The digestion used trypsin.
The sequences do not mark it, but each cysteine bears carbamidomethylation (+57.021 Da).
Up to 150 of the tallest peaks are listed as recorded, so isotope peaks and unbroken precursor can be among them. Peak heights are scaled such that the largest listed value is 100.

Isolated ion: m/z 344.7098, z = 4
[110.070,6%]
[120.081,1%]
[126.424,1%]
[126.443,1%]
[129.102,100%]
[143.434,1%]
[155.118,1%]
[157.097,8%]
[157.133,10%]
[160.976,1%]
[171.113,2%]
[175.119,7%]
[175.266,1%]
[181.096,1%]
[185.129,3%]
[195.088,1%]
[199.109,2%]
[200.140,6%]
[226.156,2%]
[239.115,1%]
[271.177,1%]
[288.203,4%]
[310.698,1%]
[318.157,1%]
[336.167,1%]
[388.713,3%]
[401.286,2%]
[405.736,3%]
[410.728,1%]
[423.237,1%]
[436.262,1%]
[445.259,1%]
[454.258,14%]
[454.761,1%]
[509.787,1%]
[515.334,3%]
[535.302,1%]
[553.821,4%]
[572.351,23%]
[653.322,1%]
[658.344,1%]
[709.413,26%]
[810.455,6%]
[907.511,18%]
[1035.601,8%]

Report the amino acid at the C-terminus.
R = arginine.

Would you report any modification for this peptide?
No reportable modification.

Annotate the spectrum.
110.070 → immonium H
129.102 → a2
157.097 → b2
157.133 → int(LA-28)
171.113 → int(PT-28)
175.119 → y1
181.096 → int(PT-18)
185.129 → int(LA)
195.088 → int(HG)
199.109 → int(PT)
200.140 → int(AK)
226.156 → b5-18^2
239.115 → int(TH)
271.177 → y2-17
288.203 → y2
318.157 → int(PTH-18)
336.167 → int(PTH)
401.286 → y3
405.736 → y7^2
445.259 → y8-18^2
454.258 → y8^2
454.761 → y8^2 iso1
509.787 → y9-17^2
515.334 → y4
553.821 → y10^2
572.351 → y5
709.413 → y6
810.455 → y7
907.511 → y8
1035.601 → y9

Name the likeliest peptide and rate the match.
GVLAKPTHGNIIR (secure, 99%)

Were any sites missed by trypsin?
None.

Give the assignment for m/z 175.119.
The ion at m/z 175.119 is y1, corresponding to the last residue (R), charge 1+.